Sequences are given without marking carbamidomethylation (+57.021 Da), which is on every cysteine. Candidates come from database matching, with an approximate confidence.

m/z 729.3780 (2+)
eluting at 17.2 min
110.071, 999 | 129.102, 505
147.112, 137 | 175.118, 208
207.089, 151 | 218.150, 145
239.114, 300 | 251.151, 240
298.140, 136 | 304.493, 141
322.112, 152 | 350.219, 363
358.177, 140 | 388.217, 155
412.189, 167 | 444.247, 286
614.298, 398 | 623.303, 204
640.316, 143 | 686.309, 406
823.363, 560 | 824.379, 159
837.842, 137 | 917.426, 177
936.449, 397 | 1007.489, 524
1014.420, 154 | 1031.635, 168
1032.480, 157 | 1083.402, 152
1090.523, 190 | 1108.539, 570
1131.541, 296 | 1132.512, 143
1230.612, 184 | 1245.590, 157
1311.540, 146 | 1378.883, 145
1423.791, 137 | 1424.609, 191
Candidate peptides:
#1 VLHTALHSSSSYR - 0.99
Share of listed intensity explained: 56%
Fragment annotation: 175.118 (y1 +R); 686.309 (y6); 823.363 (y7 +H); 412.189 (y7(2+)); 936.449 (y8 +L); 1007.489 (y9 +A); 1108.539 (y10 +T); 1245.590 (y11 +H); 623.303 (y11(2+)); 350.219 (b3 +VLH); 1090.523 (y10-H2O); 614.298 (y11-H2O(2+)); 239.114 (internal HT); 251.151 (internal LH); 110.071 (imm. H)

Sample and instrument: Recorded for this sample: run type: standard. Fragmentation | HCD. Sample: chemically synthesised peptides.